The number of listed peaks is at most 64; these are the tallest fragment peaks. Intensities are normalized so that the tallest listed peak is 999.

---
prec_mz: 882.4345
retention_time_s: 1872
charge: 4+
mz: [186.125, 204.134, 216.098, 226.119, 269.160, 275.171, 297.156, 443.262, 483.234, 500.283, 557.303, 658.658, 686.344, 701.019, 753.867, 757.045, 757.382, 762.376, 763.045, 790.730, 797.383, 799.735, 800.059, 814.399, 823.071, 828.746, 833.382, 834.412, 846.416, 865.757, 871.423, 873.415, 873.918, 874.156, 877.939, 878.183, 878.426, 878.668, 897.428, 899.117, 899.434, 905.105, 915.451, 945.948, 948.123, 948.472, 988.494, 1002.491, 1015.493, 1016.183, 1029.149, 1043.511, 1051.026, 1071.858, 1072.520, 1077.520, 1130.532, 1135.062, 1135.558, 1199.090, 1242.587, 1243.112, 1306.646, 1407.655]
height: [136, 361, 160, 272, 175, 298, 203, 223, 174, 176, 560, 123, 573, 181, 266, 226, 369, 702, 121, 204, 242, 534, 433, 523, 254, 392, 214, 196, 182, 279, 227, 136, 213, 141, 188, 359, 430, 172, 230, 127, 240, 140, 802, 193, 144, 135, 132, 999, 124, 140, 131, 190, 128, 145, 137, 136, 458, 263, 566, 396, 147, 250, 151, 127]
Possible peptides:
* AGPAWMVTRNEGHEEKPLPPAQSQTQEGGPAAGK | confident, 99%
PTMs: none; Calculated monoisotopic mass: 3525.7059 Da; Precursor error: +0.8 ppm; Matched intensity: 77%; Bonds covered: 21 of 33; From protein: Microtubule-associated protein 6 (Map6, Q7TSJ2); Species: Mus musculus; Precursor neutral mass: 3525.709 Da; Order not fixed by the main ion series: A1-P3, M6-T8, R9-H13, P20-A21, P30-A31, G33-K34
Peak labels:
  186.13 y2-18
  204.13 y2
  216.10 int. QS
  226.12 b3
  269.16 a4
  275.17 y3
  297.16 b4
  443.26 y5
  483.23 b5
  500.28 y6
  557.30 y7
  686.34 y8
  701.02 b19^3
  753.87 y16-17^2
  757.05 b21^3
  757.38 b21^3 isotope
  762.38 y16^2
  797.38 y9-17
  799.74 b22^3
  814.40 b8
  828.75 b23^3
  833.38 b15^2
  871.42 b24^3
  877.94 parent-18^4
  878.18 parent-17^4
  878.43 parent-17^4 isotope
  897.43 b16^2
  905.11 b25^3
  915.45 y10
  945.95 b17^2
  1002.49 b18^2
  1015.49 y29^3
  1043.51 y11
  1051.03 b19^2
  1077.52 y30^3
  1130.53 y12
  1135.06 b21^2
  1135.56 b21^2 isotope
  1199.09 b22^2
  1242.59 b23^2
  1306.65 b24^2
  1407.66 b13

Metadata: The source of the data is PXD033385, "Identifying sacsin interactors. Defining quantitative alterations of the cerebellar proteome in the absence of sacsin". Species in the dataset: Homo sapiens and Mus musculus. Mouse cerebellum lysed in 8 M urea, in-solution trypsin digestion, label-free nLC-ESI-MS/MS on Orbitrap Exploris 480; sacsin immunoprecipitation eluates from differentiated SH-SY5Y cells analysed on Q Exactive HF. Sample conditions: strain: C57BL/6; material: cerebellum; genotype: wild type; extract: whole tissue lysate (8 M urea); method: Orbitrap Exploris 480. Digestion enzyme: trypsin. Method used for fragmentation: HCD.